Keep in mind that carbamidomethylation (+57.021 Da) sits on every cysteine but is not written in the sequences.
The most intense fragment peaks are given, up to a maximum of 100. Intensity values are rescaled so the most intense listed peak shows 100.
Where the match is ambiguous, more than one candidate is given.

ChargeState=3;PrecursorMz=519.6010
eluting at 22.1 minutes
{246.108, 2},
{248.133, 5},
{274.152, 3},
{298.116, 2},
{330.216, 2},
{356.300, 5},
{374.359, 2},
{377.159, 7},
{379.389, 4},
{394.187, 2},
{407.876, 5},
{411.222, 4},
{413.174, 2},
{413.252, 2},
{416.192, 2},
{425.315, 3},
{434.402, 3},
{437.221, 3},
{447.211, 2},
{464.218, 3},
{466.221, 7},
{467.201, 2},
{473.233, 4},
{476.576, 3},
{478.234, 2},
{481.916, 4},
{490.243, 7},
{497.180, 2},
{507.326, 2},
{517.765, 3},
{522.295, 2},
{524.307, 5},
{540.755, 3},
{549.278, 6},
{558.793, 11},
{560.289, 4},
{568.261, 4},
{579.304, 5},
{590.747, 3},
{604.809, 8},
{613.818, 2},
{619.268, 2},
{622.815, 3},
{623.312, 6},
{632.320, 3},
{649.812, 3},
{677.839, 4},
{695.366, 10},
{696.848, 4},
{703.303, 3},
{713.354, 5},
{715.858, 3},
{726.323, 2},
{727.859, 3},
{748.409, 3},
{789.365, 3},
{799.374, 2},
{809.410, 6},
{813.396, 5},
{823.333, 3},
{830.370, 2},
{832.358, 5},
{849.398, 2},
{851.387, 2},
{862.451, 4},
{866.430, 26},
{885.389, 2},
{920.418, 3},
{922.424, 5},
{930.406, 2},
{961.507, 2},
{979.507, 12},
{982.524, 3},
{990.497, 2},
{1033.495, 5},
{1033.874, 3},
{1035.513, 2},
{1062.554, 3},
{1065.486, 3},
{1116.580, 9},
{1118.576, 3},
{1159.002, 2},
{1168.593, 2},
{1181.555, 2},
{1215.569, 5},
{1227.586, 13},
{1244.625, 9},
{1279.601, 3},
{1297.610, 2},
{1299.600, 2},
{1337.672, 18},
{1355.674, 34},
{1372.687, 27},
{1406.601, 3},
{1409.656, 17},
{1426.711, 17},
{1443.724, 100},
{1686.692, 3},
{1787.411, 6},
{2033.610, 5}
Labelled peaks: 411.222 -> y3 +YTK; 524.307 -> y4 +L; 695.366 -> y6 +GN; 809.410 -> y7 +N; 866.430 -> y8 +G; 979.507 -> y9 +L; 1116.580 -> y10 +H; 558.793 -> y10^2; 1244.625 -> y11 +Q; 622.815 -> y11^2; 1372.687 -> y12 +Q; 1443.724 -> y13 +A; 481.916 -> y13^3; 748.409 -> b7; 862.451 -> b8 +N; 1033.495 -> b10 +GN; 394.187 -> y3-NH3; 849.398 -> y8-NH3; 961.507 -> y9-H2O; 1227.586 -> y11-NH3; 613.818 -> y11-H2O^2; 1355.674 -> y12-NH3; 677.839 -> y12-H2O^2; 1426.711 -> y13-NH3; 713.354 -> y13-H2O^2; 560.289 -> b5-H2O; 696.848 -> b13-H2O^2
Proposed peptide: IAQQHLGNGNLYTK
Estimated confidence: 0.90
Modified residues: none | Chemical formula: C68H109N21O21 | Share of listed intensity explained: 55% | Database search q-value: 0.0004 | Precursor neutral mass: 1555.781 Da

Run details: Digestion protease: trypsin. Data were collected on timsTOF Pro.